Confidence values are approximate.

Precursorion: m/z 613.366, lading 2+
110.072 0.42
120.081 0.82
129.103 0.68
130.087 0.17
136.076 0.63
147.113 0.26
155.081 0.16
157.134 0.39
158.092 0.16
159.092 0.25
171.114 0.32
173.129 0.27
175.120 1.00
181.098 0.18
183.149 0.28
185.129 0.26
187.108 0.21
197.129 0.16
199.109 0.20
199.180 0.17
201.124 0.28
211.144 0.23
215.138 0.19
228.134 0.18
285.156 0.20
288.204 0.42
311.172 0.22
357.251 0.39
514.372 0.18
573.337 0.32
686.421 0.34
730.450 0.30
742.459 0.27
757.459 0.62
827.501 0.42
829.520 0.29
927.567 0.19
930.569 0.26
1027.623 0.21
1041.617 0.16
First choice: LANGLALALVDR (0.99)
Share of listed intensity explained: 29% | Bond coverage: 6 of 11 | Source protein: U3 small nucleolar RNA-associated protein 10 (rbg-5, Q7RZM8) | Protein positions: 352-363 | Precursor neutral mass: 1224.717 Da
Explained peaks: 157.134: a2; 158.092: y1-NH3; 175.120: y1; 185.129: b2; 285.156: int(NGL); 573.337: y5; 686.421: y6; 757.459: y7; 927.567: y9; 1041.617: y10

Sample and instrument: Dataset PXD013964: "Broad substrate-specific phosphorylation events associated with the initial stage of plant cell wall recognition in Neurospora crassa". Sample source (organism): Neurospora crassa. Experimental condition: strain: FGSC 2489; genotype: wild type; medium: Vogel's salts, pre-grown on 2% sucrose; treatment: cellobiose; dose: 0.5%; time: 2 minute. enzyme=trypsin. Spectra from Q Exactive.